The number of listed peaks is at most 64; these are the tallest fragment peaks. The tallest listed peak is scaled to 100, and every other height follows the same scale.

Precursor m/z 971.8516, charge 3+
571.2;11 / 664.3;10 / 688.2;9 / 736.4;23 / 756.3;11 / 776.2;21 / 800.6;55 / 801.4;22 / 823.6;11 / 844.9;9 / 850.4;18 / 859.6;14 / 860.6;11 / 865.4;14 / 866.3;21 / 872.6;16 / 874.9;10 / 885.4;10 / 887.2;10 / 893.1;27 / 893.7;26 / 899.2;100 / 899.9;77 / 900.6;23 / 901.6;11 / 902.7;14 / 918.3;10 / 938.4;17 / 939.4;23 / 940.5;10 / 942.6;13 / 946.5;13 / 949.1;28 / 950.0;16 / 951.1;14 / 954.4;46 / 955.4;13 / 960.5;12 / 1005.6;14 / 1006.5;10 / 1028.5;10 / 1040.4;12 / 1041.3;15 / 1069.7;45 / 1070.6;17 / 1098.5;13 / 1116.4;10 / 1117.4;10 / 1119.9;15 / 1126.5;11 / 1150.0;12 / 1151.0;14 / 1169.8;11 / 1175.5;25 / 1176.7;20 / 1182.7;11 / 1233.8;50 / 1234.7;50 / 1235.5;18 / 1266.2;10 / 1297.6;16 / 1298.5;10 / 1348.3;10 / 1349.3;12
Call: SMTQNN[+0.9840]VGALVVVKPGEQTSIAGIITER
Reliability: fair, 65%
Not ruled out: SMTQN[+0.9840]NVGALVVVKPGEQTSIAGIITER, speculative, 20%
The fragments leave the site open.
Precursor neutral mass: 2912.533 Da
Labelled peaks, taking the likeliest candidate: 688.2 [y6 or y13²⁺], 736.4 [y14²⁺], 776.2 [b7], 800.6 [y15²⁺], 872.6 [y8], 899.9 [y17²⁺], 949.1 [y18²⁺], 1005.6 [y19²⁺], 1041.3 [y20²⁺], 1069.7 [y21²⁺], 1098.5 [b11-H2O], 1176.7 [y23²⁺], 1233.8 [y24²⁺], 1348.3 [y26²⁺]

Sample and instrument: The proteins were cleaved with trypsin. Precursors were fragmented using CID. Fragment m/z values are accurate only to about 0.5.